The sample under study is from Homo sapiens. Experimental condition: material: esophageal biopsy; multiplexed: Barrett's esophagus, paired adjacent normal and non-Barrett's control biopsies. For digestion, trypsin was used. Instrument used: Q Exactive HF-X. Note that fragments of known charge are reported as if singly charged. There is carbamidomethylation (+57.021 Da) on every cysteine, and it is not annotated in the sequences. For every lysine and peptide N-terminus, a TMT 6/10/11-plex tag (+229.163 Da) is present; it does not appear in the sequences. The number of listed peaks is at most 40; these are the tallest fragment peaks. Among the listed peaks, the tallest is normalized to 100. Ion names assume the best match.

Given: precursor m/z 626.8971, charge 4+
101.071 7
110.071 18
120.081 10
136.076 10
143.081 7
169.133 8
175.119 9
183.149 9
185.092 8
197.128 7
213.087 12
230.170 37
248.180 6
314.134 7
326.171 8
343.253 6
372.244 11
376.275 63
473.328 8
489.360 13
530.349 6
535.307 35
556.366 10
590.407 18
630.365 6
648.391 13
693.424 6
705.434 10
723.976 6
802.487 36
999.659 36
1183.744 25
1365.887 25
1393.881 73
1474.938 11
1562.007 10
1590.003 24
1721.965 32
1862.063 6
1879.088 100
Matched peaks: 230.170 -> tag ion; 314.134 -> PDT internal; 326.171 -> IPD internal; 376.275 -> y1; 489.360 -> y2; 590.407 -> y3; 705.434 -> y4; 802.487 -> y5; 999.659 -> b5; 1183.744 -> b7; 1365.887 -> a9; 1393.881 -> b9; 1562.007 -> a11; 1590.003 -> b11
First choice: TTPLKPSPLPVIPDTIK 99%
Modified residues: only the fixed ones
Chemical formula: C109[13C]12H205N22[15N]3O30
Theoretical neutral mass: 2503.5598 Da
Error: -0.2 ppm
Matched intensity: 51%
Cleavages seen: 9 of 16
Source protein: E3 ubiquitin-protein ligase HUWE1 (HUWE1, Q7Z6Z7)
Residues: 1927-1943
Protein's organism: Homo sapiens